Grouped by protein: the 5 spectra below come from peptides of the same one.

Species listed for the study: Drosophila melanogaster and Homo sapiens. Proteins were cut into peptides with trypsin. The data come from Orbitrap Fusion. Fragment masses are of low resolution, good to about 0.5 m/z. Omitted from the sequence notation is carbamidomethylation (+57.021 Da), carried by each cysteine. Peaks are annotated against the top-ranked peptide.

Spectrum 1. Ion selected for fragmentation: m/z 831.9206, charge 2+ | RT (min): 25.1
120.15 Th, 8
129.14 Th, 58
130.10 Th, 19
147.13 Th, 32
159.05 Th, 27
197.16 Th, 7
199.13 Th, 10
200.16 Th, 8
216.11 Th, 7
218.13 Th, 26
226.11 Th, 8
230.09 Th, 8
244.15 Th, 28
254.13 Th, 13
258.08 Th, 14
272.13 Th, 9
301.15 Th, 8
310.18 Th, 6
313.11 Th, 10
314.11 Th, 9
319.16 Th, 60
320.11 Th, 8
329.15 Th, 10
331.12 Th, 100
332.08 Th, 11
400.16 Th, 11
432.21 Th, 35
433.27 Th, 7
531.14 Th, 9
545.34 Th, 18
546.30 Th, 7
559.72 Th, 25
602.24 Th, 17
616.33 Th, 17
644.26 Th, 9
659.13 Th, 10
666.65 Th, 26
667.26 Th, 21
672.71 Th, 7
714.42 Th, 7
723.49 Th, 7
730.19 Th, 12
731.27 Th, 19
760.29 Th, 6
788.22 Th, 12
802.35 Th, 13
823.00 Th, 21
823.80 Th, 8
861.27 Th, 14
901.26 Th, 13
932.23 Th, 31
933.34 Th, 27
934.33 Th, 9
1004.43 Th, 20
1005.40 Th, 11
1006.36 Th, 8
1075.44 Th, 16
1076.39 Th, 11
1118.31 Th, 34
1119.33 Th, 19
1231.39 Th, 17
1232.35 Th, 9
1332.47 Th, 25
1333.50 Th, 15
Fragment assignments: y1 +K = 147.13, y2 +A = 218.13, y3 +T = 319.16, y4 +I = 432.21, y5 +I = 545.34, y6 +W = 731.27, y7 +A = 802.35, y9 +AM = 1004.43, y10 +A = 1075.44, y12 +PC = 1332.47, y12++ = 666.65, b2 +KS = 216.11, b3 +D = 331.12, b6 +PCA = 659.13, b7 +A = 730.19, b8 +M = 861.27, b9 +A = 932.23, b10 +W = 1118.31, b10++ = 559.72, b11 +I = 1231.39, b11++ = 616.33, b12++ +I = 672.71, b13++ +T = 723.49, y1-H2O = 129.14, y3-H2O = 301.15, b2-NH3 = 199.13, b3-H2O = 313.11, a4 = 400.16, precursor-H2O++ = 823.00, immonium W = 159.05, y4 isotope = 433.27, y5 isotope = 546.30, y9 isotope = 1005.40, y10 isotope = 1076.39, b10 isotope = 1119.33, b11 isotope = 1232.35, y12 isotope = 1333.50
Match: KSDPCAAMAWIITAK
Confidence: 99%

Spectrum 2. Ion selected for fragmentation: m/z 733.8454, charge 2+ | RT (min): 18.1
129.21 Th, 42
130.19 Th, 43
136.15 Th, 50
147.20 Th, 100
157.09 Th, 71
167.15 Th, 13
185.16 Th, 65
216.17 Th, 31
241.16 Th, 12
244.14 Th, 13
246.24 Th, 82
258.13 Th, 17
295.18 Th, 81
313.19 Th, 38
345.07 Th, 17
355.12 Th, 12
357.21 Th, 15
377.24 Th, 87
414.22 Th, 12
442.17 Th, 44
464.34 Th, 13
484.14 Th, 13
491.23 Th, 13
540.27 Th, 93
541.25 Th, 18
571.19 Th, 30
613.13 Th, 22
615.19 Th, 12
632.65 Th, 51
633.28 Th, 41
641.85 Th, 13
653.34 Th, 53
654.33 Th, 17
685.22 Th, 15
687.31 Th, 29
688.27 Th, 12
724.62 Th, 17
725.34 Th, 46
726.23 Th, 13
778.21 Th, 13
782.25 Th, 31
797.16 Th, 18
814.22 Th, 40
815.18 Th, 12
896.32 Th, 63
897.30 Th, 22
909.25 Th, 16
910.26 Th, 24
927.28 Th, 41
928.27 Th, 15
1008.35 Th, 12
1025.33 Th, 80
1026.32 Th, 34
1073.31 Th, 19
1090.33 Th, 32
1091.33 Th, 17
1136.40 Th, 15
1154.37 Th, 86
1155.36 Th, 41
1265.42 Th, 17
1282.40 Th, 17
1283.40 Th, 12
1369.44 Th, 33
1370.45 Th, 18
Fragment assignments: y1 +K = 147.20, y2 +V = 246.24, y3 +M = 377.24, y4 +Y = 540.27, y5 +L = 653.34, y6 +E = 782.25, y7 +N = 896.32, y8 +E = 1025.33, y9 +E = 1154.37, y10 +Q = 1282.40, y10++ = 641.85, y11 +S = 1369.44, b2 +PS = 185.16, b3 +Q = 313.19, b4 +E = 442.17, b5 +E = 571.19, b6 +N = 685.22, b7 +E = 814.22, b8 +L = 927.28, b9 +Y = 1090.33, y1-H2O = 129.21, y8-NH3 = 1008.35, b2-H2O = 167.15, b3-H2O = 295.18, b7-NH3 = 797.16, b8-H2O = 909.25, b8-NH3 = 910.26, b9-NH3 = 1073.31, a2 = 157.09, a4 = 414.22, precursor-H2O++ = 724.62, immonium Y = 136.15, y4 isotope = 541.25, y5 isotope = 654.33, b7 isotope = 815.18, y7 isotope = 897.30, b8 isotope = 928.27, y8 isotope = 1026.32, b9 isotope = 1091.33, y9 isotope = 1155.36, y10 isotope = 1283.40, y11 isotope = 1370.45
Match: PSQEENELYMVK
Confidence: 99%

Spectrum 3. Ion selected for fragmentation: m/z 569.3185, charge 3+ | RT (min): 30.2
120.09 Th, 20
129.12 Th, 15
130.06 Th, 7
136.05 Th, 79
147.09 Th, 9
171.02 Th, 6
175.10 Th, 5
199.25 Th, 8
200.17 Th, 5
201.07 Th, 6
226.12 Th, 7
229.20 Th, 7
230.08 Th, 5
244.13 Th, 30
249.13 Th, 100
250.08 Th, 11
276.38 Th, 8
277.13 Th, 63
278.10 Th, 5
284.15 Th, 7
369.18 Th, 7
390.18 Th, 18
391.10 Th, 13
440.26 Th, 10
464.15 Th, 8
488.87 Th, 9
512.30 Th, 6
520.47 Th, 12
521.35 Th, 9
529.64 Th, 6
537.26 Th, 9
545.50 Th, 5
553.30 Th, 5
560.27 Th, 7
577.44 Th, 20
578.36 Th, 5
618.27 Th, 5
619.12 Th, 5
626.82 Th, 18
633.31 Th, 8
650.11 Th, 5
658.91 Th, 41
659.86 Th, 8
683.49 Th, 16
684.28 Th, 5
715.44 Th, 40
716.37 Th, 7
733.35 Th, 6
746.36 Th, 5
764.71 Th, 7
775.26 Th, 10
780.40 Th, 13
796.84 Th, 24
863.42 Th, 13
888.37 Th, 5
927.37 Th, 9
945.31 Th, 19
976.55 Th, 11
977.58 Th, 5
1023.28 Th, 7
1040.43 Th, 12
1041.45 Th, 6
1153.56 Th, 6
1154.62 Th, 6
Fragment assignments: y1 +K = 147.09, y2 +P = 244.13, y5 +NKF = 633.31, y6 +F = 780.40, y7 +M(ox) = 927.37, y7++ = 464.15, y8 +L = 1040.43, y9 +I = 1153.56, y9++ = 577.44, y10++ +Y = 658.91, y11++ +I = 715.44, y12++ +Y = 796.84, b2 +IY = 277.13, b4 +IY = 553.30, b8++ = 537.26, y1-H2O = 129.12, y2-H2O = 226.12, a2 = 249.13, b3 or b6++ = 390.18, immonium F = 120.09, immonium Y = 136.05, y8 isotope = 1041.45
Match: IYIYILM(ox)FNKFPK
Confidence: 99%

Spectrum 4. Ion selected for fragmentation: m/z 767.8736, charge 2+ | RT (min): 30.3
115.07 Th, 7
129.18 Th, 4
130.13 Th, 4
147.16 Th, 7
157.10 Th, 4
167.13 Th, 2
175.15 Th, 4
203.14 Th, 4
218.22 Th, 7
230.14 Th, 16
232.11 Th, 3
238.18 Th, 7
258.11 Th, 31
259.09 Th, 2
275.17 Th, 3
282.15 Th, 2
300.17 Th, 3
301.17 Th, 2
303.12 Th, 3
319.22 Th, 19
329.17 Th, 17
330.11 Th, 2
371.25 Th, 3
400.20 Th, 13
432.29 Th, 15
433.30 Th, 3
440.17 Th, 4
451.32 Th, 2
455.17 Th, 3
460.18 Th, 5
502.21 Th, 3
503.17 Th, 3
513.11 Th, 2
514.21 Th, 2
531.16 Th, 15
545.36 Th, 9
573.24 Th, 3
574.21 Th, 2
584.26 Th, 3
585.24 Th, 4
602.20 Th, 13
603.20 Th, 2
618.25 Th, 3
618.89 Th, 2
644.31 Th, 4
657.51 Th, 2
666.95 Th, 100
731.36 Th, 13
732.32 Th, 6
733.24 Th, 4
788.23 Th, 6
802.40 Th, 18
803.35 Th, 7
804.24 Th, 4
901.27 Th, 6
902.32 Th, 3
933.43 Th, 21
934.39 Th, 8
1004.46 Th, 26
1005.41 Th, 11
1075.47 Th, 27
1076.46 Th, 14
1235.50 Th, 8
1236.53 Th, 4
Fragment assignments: y1 +K = 147.16, y2 +A = 218.22, y3 +T = 319.22, y4 +I = 432.29, y5 +I = 545.36, y6 +W = 731.36, y7 +A = 802.40, y8 +M = 933.43, y9 +A = 1004.46, y10 +A = 1075.47, y11 +C = 1235.50, y11++ = 618.25, y12++ +P = 666.95, b2 +SD = 203.14, b3 +P = 300.17, b4 +C = 460.18, b5 +A = 531.16, b6 +A = 602.20, y1-H2O = 129.18, y1-NH3 = 130.13, b3-H2O = 282.15, b5-H2O = 513.11, b6-H2O = 584.26, a2 = 175.15, a5 = 503.17, y4 isotope = 433.30, b6 isotope = 603.20, y6 isotope = 732.32, y7 isotope = 803.35, y8 isotope = 934.39, y9 isotope = 1005.41, y10 isotope = 1076.46, y11 isotope = 1236.53
Match: SDPCAAMAWIITAK
Confidence: 99%

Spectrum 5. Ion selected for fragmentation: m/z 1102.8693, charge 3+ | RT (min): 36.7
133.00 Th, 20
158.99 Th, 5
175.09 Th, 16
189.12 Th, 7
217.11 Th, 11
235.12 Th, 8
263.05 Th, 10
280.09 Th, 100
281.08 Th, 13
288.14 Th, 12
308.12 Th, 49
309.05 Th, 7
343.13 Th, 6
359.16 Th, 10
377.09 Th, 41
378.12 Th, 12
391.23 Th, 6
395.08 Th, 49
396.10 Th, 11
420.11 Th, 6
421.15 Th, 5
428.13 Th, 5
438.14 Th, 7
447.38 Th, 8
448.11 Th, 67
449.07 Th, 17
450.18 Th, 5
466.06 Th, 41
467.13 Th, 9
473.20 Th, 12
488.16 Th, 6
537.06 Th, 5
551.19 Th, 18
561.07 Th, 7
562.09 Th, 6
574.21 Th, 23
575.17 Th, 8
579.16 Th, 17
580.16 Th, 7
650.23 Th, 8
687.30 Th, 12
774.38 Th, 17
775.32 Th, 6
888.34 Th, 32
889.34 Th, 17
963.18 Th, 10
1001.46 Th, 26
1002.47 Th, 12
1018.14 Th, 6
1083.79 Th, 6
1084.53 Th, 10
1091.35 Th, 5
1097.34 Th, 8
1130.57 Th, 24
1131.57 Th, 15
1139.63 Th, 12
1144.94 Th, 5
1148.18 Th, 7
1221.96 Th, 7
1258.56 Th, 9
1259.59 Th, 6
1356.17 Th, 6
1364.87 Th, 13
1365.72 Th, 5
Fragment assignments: y1 +R = 175.09, y2 +L = 288.14, y3 +A = 359.16, y4 +N = 473.20, y5 +T = 574.21, y6 +L = 687.30, y7 +S = 774.38, y8 +N = 888.34, y9 +I = 1001.46, y10 +E = 1130.57, y11 +Q = 1258.56, y16++ = 963.18, y18++ +NQ = 1084.53, y19++ +Q = 1148.18, y23++ = 1364.87, b2 +CF = 308.12, b3 +S = 395.08, b4 +A = 466.06, b5 +I = 579.16, b6 +A = 650.23, y17-H2O++ = 1018.14, b3-H2O = 377.09, b4-H2O = 448.11, b5-H2O = 561.07, a1 = 133.00, a2 = 280.09, a4 = 438.14, a5 = 551.19, immonium W = 158.99, b3-H2O isotope = 378.12, b3 isotope = 396.10, b4-H2O isotope = 449.07, b4 isotope = 467.13, y5 isotope = 575.17, b5 isotope = 580.16, y7 isotope = 775.32, y8 isotope = 889.34, y9 isotope = 1002.47, y10 isotope = 1131.57, y11 isotope = 1259.59
Match: CFSAIATNFQNQHTELWQEINSLTNALR
Confidence: 99%

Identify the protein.
Integrator complex subunit 10 (IntS10, Q9VZM7, Drosophila melanogaster).

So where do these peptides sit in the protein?
PSQEENELYMVK (2-13), KSDPCAAMAWIITAK (20-34), SDPCAAMAWIITAK (21-34), CFSAIATNFQNQHTELWQEINSLTNALR (63-90), IYIYILMFNKFPK (132-144).

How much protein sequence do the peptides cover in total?
That is 68 of 631 residues, so 11%.